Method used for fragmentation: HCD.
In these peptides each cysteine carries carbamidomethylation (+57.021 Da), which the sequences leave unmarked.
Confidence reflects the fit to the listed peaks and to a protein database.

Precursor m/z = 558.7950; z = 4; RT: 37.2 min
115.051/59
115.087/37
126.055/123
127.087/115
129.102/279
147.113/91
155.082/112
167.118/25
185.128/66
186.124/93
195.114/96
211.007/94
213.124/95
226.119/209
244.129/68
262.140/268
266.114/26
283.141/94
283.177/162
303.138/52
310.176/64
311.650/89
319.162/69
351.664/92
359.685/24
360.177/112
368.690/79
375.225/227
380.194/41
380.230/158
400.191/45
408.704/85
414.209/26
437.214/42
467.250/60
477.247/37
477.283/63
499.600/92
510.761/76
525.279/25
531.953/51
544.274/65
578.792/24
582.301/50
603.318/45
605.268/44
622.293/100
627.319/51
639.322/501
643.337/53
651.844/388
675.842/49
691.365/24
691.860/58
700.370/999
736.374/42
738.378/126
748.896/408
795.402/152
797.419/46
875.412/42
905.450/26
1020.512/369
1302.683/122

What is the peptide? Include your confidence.
GGNKPQGPPPPGKPQGPPPQGDK (high, 99%)

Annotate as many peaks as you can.
y14++ 700.370; b7 639.322; y15++ 748.896; y13++ 651.844; y10 1020.512; y1-H2O 129.102; y2 262.140; int. PQ 226.119; int. PGK 283.177; int. PPGK 380.230; y8 795.402; y7 738.378; y13 1302.683; int. GP-CO 127.087; int. GP 155.082; b8-NH3++ 360.177; b7-NH3 622.293; int. PP 195.114; b6-NH3++ 283.141; int. GK 186.124; y15+++ 499.600; y1 147.113; b7-NH3++ 311.650; b9-NH3++ 408.704; b8++ 368.690; y10++ 510.761; y3 319.162; y2-H2O 244.129; y5 544.274; int. PPPGK 477.283; y14+++ 467.250; b2 115.051; y14-NH3++ 691.860; y13-NH3++ 643.337; y16+++ 531.953; b6 582.301; y16++ 797.419; y12++ 603.318; b5-NH3 437.214; b8 736.374; int. PQGP 380.194; int. PQGPP 477.247; y9-H2O 905.450; int. PP-CO 167.118; y14-H2O++ 691.365; b8-H2O++ 359.685